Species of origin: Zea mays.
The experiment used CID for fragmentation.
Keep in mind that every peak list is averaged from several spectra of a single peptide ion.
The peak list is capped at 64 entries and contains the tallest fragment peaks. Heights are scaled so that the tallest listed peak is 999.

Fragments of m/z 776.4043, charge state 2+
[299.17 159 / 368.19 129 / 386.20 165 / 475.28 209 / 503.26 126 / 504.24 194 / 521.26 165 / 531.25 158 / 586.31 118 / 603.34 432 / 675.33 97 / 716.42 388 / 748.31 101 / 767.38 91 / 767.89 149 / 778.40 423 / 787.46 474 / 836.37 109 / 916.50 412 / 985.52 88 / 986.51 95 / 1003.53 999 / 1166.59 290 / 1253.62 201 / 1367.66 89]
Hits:
1. ALNSYSEAIQNTLK: 99%
Molecular formula: C67H110N18O24
Marked peaks:
m/z 299.17: b3
m/z 368.19: b4-18
m/z 386.20: b4
m/z 475.28: y4
m/z 531.25: b5-18
m/z 586.31: y5-17
m/z 603.34: y5
m/z 675.33: y12-18^2+
m/z 716.42: y6
m/z 748.31: b7-17
m/z 767.38: p-18^2+
m/z 767.89: p-17^2+
m/z 787.46: y7
m/z 836.37: b8
m/z 916.50: y8
m/z 985.52: y9-18
m/z 986.51: y9-17
m/z 1003.53: y9
m/z 1166.59: y10
m/z 1253.62: y11
m/z 1367.66: y12